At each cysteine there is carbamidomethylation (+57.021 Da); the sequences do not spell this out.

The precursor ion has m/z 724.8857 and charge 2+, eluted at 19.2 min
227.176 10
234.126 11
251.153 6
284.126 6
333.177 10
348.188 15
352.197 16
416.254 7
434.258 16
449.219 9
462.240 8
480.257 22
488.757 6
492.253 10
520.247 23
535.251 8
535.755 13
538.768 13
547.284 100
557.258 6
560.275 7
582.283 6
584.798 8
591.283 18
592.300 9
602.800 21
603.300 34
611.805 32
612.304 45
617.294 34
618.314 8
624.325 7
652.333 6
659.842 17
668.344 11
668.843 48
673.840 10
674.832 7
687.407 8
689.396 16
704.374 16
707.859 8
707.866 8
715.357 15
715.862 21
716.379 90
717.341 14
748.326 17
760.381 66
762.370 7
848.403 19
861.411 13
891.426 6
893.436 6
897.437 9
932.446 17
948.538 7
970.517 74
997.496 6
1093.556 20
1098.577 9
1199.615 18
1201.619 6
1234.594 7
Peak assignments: 227.176 (b2); 416.254 (y4-H2O); 434.258 (y4); 449.219 (y8^2); 538.768 (y10-NH3^2); 547.284 (y10^2); 592.300 (b11-H2O^2); 602.800 (y11-H2O^2); 603.300 (y11-NH3^2); 611.805 (y11^2); 612.304 (y11^2 isotope); 659.842 (y12-NH3^2); 668.344 (y12^2); 689.396 (b6); 716.379 (p-NH3^2); 760.381 (y7); 897.437 (y8); 997.496 (b9-H2O); 1093.556 (y10); 1201.619 (b11)
Best hit: ILEPVHPNDVSTK
Confidence in the match: high
Also possible: none close
Formula: C64H105N17O21; Precursor mass error: -7.1 ppm; Explained intensity: 47%; Bond coverage: 7 of 12; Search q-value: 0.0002; Precursor neutral mass: 1447.757 Da; Residues the ladder does not order: P4-V5, P7-D9, V10-S11, T12-K13
Likely interfering peptide: LHTQPGEQLIADK, 2+, precursor 725.39. Ions: 333.177 (y3); 352.197 (b3); 480.257 (b4); 891.426 (b8); 970.517 (y9); 1098.577 (y10); 1199.615 (y11)

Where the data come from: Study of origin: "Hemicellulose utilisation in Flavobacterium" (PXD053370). The analysed material came from Flavobacterium sp. F52. Experimental condition: material: whole cells; medium: minimal A medium with glucose. Proteolytic enzyme: trypsin. The instrument used was Orbitrap Fusion.